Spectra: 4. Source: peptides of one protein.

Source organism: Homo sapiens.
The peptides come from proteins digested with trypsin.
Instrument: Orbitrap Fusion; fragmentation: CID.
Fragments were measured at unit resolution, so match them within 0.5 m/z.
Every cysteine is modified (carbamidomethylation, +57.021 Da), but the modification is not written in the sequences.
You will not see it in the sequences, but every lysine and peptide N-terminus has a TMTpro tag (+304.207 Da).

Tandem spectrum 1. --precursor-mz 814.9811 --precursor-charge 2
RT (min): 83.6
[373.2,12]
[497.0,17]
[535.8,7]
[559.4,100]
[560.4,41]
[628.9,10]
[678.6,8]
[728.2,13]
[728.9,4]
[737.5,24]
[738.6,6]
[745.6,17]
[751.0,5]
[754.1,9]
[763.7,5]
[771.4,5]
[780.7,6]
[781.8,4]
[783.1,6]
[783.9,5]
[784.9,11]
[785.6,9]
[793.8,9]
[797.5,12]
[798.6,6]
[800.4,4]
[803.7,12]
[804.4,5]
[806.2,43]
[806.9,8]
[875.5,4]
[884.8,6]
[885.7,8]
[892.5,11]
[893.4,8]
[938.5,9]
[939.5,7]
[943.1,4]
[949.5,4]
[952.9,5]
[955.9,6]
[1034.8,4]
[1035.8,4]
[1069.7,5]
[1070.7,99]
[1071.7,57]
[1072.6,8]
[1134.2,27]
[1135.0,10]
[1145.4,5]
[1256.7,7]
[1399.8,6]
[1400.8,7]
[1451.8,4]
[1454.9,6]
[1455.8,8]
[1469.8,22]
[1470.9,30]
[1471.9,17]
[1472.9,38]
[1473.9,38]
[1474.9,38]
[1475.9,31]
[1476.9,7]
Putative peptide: KFADGEVVR
Conf.: 99%
Other contenders: -
Marked peaks:
[373.2,12] [y3 or y7^2]
[497.0,17] [unassigned]
[535.8,7] [unassigned]
[559.4,100] [y5]
[560.4,41] [y5 13C]
[628.9,10] [b6^2]
[678.6,8] [unassigned]
[728.2,13] [b8^2]
[728.9,4] [unassigned]
[737.5,24] [b1]
[738.6,6] [b1 13C]
[745.6,17] [y7]
[751.0,5] [unassigned]
[754.1,9] [unassigned]
[763.7,5] [unassigned]
[771.4,5] [unassigned]
[780.7,6] [unassigned]
[781.8,4] [unassigned]
[783.1,6] [unassigned]
[783.9,5] [unassigned]
[784.9,11] [unassigned]
[785.6,9] [unassigned]
[793.8,9] [unassigned]
[797.5,12] [unassigned]
[798.6,6] [unassigned]
[800.4,4] [unassigned]
[803.7,12] [unassigned]
[804.4,5] [unassigned]
[806.2,43] [prec-H2O^2]
[806.9,8] [unassigned]
[875.5,4] [y8-NH3]
[884.8,6] [b2]
[885.7,8] [unassigned]
[892.5,11] [y8]
[893.4,8] [y8 13C]
[938.5,9] [unassigned]
[939.5,7] [unassigned]
[943.1,4] [unassigned]
[949.5,4] [unassigned]
[952.9,5] [unassigned]
[955.9,6] [unassigned]
[1034.8,4] [unassigned]
[1035.8,4] [unassigned]
[1069.7,5] [unassigned]
[1070.7,99] [b4]
[1071.7,57] [b4 13C]
[1072.6,8] [unassigned]
[1134.2,27] [unassigned]
[1135.0,10] [unassigned]
[1145.4,5] [unassigned]
[1256.7,7] [b6]
[1399.8,6] [unassigned]
[1400.8,7] [unassigned]
[1451.8,4] [unassigned]
[1454.9,6] [b8]
[1455.8,8] [unassigned]
[1469.8,22] [unassigned]
[1470.9,30] [unassigned]
[1471.9,17] [unassigned]
[1472.9,38] [unassigned]
[1473.9,38] [unassigned]
[1474.9,38] [unassigned]
[1475.9,31] [unassigned]
[1476.9,7] [unassigned]

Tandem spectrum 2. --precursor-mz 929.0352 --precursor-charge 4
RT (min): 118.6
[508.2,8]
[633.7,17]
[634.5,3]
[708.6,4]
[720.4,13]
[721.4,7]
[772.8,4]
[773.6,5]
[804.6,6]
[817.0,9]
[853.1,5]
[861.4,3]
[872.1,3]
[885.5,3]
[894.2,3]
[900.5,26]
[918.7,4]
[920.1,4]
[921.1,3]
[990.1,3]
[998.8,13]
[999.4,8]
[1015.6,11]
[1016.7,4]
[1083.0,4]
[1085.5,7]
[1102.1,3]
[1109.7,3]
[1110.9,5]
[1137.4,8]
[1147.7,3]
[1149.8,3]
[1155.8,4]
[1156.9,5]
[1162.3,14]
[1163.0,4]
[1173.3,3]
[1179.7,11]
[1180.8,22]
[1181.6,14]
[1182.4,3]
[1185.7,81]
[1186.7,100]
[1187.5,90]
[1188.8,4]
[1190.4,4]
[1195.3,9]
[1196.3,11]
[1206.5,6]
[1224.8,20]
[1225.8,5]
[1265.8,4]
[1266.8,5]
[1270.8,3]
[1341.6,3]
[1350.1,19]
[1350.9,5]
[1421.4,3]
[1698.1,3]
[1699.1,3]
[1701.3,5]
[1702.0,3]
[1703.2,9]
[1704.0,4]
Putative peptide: YKDGTELELKENDIKPLTSFR
Conf.: 99%
Other contenders: -
Marked peaks:
[508.2,8] [b3^2]
[633.7,17] [y8^2]
[634.5,3] [unassigned]
[708.6,4] [b7^2]
[720.4,13] [y6]
[721.4,7] [y6 13C]
[772.8,4] [unassigned]
[773.6,5] [unassigned]
[804.6,6] [unassigned]
[817.0,9] [b13^3]
[853.1,5] [unassigned]
[861.4,3] [unassigned]
[872.1,3] [unassigned]
[885.5,3] [unassigned]
[894.2,3] [unassigned]
[900.5,26] [b2 or y18^3]
[918.7,4] [unassigned]
[920.1,4] [unassigned]
[921.1,3] [unassigned]
[990.1,3] [unassigned]
[998.8,13] [b15^3]
[999.4,8] [unassigned]
[1015.6,11] [b3]
[1016.7,4] [b3 13C]
[1083.0,4] [unassigned]
[1085.5,7] [unassigned]
[1102.1,3] [unassigned]
[1109.7,3] [unassigned]
[1110.9,5] [unassigned]
[1137.4,8] [unassigned]
[1147.7,3] [unassigned]
[1149.8,3] [y14^2]
[1155.8,4] [unassigned]
[1156.9,5] [unassigned]
[1162.3,14] [unassigned]
[1163.0,4] [unassigned]
[1173.3,3] [unassigned]
[1179.7,11] [unassigned]
[1180.8,22] [b20^3]
[1181.6,14] [unassigned]
[1182.4,3] [unassigned]
[1185.7,81] [unassigned]
[1186.7,100] [unassigned]
[1187.5,90] [unassigned]
[1188.8,4] [unassigned]
[1190.4,4] [unassigned]
[1195.3,9] [unassigned]
[1196.3,11] [unassigned]
[1206.5,6] [y15^2]
[1224.8,20] [b13^2]
[1225.8,5] [unassigned]
[1265.8,4] [y8]
[1266.8,5] [unassigned]
[1270.8,3] [y16^2]
[1341.6,3] [unassigned]
[1350.1,19] [y18^2]
[1350.9,5] [unassigned]
[1421.4,3] [unassigned]
[1698.1,3] [unassigned]
[1699.1,3] [unassigned]
[1701.3,5] [unassigned]
[1702.0,3] [unassigned]
[1703.2,9] [unassigned]
[1704.0,4] [unassigned]

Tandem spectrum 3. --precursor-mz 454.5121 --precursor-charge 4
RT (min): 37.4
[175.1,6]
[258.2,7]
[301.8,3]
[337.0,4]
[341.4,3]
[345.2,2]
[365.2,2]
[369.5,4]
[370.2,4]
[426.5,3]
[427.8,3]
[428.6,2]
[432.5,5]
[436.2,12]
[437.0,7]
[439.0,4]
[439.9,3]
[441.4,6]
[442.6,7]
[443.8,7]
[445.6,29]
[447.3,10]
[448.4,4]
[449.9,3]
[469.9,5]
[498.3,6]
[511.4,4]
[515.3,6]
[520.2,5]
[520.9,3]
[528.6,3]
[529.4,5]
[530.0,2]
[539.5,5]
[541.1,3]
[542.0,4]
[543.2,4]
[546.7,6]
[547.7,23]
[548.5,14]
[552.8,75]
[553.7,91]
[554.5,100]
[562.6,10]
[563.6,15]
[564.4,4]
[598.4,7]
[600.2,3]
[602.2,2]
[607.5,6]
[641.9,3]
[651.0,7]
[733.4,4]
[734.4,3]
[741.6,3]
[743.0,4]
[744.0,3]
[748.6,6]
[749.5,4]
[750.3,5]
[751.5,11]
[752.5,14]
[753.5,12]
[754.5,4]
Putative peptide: KGGSTSSSPSRR
Conf.: 99%
Other contenders: -
Marked peaks:
[175.1,6] [y1]
[258.2,7] [unassigned]
[301.8,3] [unassigned]
[337.0,4] [unassigned]
[341.4,3] [unassigned]
[345.2,2] [unassigned]
[365.2,2] [unassigned]
[369.5,4] [unassigned]
[370.2,4] [unassigned]
[426.5,3] [unassigned]
[427.8,3] [unassigned]
[428.6,2] [unassigned]
[432.5,5] [unassigned]
[436.2,12] [unassigned]
[437.0,7] [unassigned]
[439.0,4] [unassigned]
[439.9,3] [unassigned]
[441.4,6] [unassigned]
[442.6,7] [unassigned]
[443.8,7] [unassigned]
[445.6,29] [unassigned]
[447.3,10] [unassigned]
[448.4,4] [unassigned]
[449.9,3] [unassigned]
[469.9,5] [unassigned]
[498.3,6] [unassigned]
[511.4,4] [unassigned]
[515.3,6] [y4]
[520.2,5] [unassigned]
[520.9,3] [unassigned]
[528.6,3] [unassigned]
[529.4,5] [unassigned]
[530.0,2] [unassigned]
[539.5,5] [unassigned]
[541.1,3] [unassigned]
[542.0,4] [unassigned]
[543.2,4] [unassigned]
[546.7,6] [unassigned]
[547.7,23] [b11^3]
[548.5,14] [unassigned]
[552.8,75] [unassigned]
[553.7,91] [unassigned]
[554.5,100] [unassigned]
[562.6,10] [unassigned]
[563.6,15] [unassigned]
[564.4,4] [unassigned]
[598.4,7] [unassigned]
[600.2,3] [unassigned]
[602.2,2] [unassigned]
[607.5,6] [unassigned]
[641.9,3] [unassigned]
[651.0,7] [unassigned]
[733.4,4] [unassigned]
[734.4,3] [unassigned]
[741.6,3] [unassigned]
[743.0,4] [unassigned]
[744.0,3] [unassigned]
[748.6,6] [unassigned]
[749.5,4] [unassigned]
[750.3,5] [unassigned]
[751.5,11] [unassigned]
[752.5,14] [unassigned]
[753.5,12] [unassigned]
[754.5,4] [unassigned]

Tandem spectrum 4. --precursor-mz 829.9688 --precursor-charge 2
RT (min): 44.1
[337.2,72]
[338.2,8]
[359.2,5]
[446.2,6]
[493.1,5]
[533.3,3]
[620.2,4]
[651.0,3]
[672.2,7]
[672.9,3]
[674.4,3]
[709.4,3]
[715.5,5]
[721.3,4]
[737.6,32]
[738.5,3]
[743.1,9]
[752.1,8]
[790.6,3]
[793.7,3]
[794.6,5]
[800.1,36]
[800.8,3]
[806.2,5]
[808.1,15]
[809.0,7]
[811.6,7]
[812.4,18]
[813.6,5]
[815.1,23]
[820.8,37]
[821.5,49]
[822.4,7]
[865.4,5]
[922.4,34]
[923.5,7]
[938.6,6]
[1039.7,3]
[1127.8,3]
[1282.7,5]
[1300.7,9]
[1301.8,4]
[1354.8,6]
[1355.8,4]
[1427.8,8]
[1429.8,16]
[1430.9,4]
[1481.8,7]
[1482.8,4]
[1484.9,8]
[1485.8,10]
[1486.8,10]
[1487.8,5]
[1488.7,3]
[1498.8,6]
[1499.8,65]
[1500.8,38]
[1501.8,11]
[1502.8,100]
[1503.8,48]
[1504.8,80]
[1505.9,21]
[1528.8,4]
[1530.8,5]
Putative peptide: KGGSTSSSPSR
Conf.: 99%
Other contenders: -
Marked peaks:
[337.2,72] [unassigned]
[338.2,8] [unassigned]
[359.2,5] [y3]
[446.2,6] [y4]
[493.1,5] [unassigned]
[533.3,3] [y5]
[620.2,4] [y6]
[651.0,3] [unassigned]
[672.2,7] [unassigned]
[672.9,3] [unassigned]
[674.4,3] [unassigned]
[709.4,3] [a1]
[715.5,5] [unassigned]
[721.3,4] [y7]
[737.6,32] [b1]
[738.5,3] [b1 13C]
[743.1,9] [b10^2]
[752.1,8] [unassigned]
[790.6,3] [unassigned]
[793.7,3] [unassigned]
[794.6,5] [b2]
[800.1,36] [unassigned]
[800.8,3] [unassigned]
[806.2,5] [unassigned]
[808.1,15] [y8]
[809.0,7] [y8 13C]
[811.6,7] [unassigned]
[812.4,18] [unassigned]
[813.6,5] [unassigned]
[815.1,23] [unassigned]
[820.8,37] [prec-H2O^2]
[821.5,49] [unassigned]
[822.4,7] [unassigned]
[865.4,5] [y9]
[922.4,34] [y10]
[923.5,7] [y10 13C]
[938.6,6] [b4]
[1039.7,3] [b5]
[1127.8,3] [unassigned]
[1282.7,5] [b8-H2O]
[1300.7,9] [b8]
[1301.8,4] [b8 13C]
[1354.8,6] [unassigned]
[1355.8,4] [unassigned]
[1427.8,8] [unassigned]
[1429.8,16] [unassigned]
[1430.9,4] [unassigned]
[1481.8,7] [unassigned]
[1482.8,4] [unassigned]
[1484.9,8] [b10]
[1485.8,10] [unassigned]
[1486.8,10] [unassigned]
[1487.8,5] [unassigned]
[1488.7,3] [unassigned]
[1498.8,6] [unassigned]
[1499.8,65] [unassigned]
[1500.8,38] [unassigned]
[1501.8,11] [unassigned]
[1502.8,100] [unassigned]
[1503.8,48] [unassigned]
[1504.8,80] [unassigned]
[1505.9,21] [unassigned]
[1528.8,4] [unassigned]
[1530.8,5] [unassigned]

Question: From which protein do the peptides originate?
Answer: Delta(14)-sterol reductase LBR (LBR, Q14739).

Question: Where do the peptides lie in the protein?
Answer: KFADGEVVR (5-13), YKDGTELELKENDIKPLTSFR (41-61), KGGSTSSSPSR (64-74), KGGSTSSSPSRR (64-75).

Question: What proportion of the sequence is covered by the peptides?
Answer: 42 of 615 residues; coverage 7%.